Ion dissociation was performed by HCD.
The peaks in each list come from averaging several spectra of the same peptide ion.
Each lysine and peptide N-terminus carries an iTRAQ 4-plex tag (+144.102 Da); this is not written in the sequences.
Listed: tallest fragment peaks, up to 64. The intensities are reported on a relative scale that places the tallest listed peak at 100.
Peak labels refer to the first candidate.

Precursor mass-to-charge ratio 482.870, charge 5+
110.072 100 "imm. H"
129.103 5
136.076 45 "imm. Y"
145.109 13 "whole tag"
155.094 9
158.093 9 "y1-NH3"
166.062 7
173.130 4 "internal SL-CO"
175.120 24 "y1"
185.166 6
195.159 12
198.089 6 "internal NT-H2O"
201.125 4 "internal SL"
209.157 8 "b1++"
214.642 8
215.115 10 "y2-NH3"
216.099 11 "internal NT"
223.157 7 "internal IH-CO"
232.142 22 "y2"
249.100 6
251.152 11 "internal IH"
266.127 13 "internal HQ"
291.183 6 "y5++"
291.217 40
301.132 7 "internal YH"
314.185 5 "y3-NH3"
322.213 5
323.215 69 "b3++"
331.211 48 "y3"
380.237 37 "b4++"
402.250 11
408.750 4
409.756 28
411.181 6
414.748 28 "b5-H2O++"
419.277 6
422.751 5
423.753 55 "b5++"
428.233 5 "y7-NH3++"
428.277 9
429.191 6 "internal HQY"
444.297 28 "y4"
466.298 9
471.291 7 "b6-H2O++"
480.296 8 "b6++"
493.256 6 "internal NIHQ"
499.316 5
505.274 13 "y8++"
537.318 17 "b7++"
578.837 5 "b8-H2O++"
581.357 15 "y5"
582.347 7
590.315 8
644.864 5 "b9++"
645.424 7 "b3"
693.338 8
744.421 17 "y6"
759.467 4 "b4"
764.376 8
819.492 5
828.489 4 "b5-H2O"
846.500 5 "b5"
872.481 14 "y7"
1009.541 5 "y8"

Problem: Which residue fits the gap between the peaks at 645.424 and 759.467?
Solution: Gap 114.043: asparagine (N), residue mass 114.043.

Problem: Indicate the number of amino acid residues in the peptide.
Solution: The peptide is 18 residues long.

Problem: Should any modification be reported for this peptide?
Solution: No.

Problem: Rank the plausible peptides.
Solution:
#1 KIDNSLNTNIHQYHIVGR - very high, 99%

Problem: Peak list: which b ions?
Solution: b1, b3, b4, b5, b6, b7 and b9.